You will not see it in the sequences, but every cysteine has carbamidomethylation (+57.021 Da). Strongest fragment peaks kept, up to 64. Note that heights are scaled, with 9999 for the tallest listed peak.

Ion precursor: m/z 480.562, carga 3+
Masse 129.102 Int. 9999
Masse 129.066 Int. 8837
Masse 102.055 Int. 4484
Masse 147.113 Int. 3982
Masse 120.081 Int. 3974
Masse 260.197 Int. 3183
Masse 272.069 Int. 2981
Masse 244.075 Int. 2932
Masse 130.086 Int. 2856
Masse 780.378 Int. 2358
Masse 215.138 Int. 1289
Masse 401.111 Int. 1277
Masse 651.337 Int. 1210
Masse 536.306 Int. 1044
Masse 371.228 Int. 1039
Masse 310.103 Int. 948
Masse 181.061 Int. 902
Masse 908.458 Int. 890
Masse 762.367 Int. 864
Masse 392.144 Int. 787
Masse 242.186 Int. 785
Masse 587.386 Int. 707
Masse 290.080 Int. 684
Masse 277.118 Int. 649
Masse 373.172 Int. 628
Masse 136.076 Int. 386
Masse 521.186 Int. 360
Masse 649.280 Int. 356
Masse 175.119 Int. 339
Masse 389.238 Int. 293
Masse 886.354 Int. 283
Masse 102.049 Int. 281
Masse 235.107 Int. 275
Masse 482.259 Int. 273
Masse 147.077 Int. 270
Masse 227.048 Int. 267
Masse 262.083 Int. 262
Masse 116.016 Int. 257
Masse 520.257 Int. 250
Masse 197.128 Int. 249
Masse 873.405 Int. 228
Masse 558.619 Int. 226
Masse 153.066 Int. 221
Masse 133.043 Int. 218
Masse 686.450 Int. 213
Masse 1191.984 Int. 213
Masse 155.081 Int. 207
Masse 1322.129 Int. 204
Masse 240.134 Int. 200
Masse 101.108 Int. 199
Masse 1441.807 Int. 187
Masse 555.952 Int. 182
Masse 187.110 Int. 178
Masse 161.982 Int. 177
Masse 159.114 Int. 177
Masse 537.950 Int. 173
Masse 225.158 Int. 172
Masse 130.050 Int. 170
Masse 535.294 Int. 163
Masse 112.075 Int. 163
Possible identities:
1. ECEIKEDFELK	secure
Mods: only the fixed ones | Calculated mass: 1438.6650 Da | Intensity explained: 66%
Interpreted peaks:
K immonium	101.108
a1+	102.055
F immonium	120.081
y1-H2O+	129.102
y1-NH3+	130.086
C(cam) immonium	133.043
y1+	147.113
y2-H2O+	242.186
y2+	260.197
a2+	262.083
b2-H2O+	272.069
internal-FE	277.118
b2+	290.080
y3-H2O+	371.228
internal-KED	373.172
y3+	389.238
internal-EDF	392.144
b3-H2O+	401.111
internal-EDFE	521.186
y4+	536.306
y5+	651.337
y6-H2O+	762.367
y6+	780.378
b7-H2O+	886.354

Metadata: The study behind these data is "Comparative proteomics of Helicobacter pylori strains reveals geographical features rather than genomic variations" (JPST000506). Recorded for this sample: organism: Helicobacter pylori. For digestion, trypsin was used.